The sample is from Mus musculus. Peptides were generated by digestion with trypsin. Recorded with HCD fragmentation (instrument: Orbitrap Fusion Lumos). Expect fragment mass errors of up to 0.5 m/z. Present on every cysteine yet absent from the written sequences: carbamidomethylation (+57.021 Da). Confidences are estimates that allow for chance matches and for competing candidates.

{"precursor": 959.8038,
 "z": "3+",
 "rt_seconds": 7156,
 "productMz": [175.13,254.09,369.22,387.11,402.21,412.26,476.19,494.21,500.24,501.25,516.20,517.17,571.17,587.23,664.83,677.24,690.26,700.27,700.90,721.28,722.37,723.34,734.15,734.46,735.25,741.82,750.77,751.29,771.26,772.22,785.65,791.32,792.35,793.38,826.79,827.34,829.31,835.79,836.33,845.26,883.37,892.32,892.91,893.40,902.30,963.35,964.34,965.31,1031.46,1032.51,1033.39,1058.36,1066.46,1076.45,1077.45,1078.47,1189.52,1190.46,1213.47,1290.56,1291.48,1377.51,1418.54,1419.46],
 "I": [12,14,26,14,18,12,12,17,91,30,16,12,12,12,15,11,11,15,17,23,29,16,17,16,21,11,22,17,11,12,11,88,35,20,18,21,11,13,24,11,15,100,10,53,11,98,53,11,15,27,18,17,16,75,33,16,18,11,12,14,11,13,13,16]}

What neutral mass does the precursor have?
The value is 2876.390 Da, the product of (m/z − 1.00728) and 3.

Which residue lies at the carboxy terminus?
Arginine (R)

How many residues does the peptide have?
29 residues.

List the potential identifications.
- AIHTAPVASM[+15.9949]AFDATSTLLATGGCDGAVR - almost certain

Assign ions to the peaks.
175.13 = y1+, 402.21 = y4+, 476.19 = b5-H2O+, 494.21 = b5+, 517.17 = y5+, 664.83 = b13++, 677.24 = y6+, 690.26 = b7+, 700.27 = b14++, 734.15 = y7+, 741.82 = b15-H2O++, 750.77 = b15++, 791.32 = y8+, 792.35 = y8+ iso1, 835.79 = b17-H2O++, 892.32 = y9+, 963.35 = y10+, 964.34 = y10+ iso1, 1066.46 = b11+, 1076.45 = y11+, 1077.45 = y11+ iso1, 1189.52 = y12+, 1190.46 = y12+ iso1, 1213.47 = b12+, 1290.56 = y13+, 1291.48 = y13+ iso1, 1377.51 = y14+

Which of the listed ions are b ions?
b5, b7, b11, b12, b13, b14 and b15.

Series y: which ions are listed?
y1, y4, y5, y6, y7, y8, y9, y10, y11, y12, y13 and y14.

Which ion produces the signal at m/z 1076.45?
The peak at m/z 1076.45 belongs to y11+, i.e. the last 11 residues (LATGGCDGAVR), charge 1+.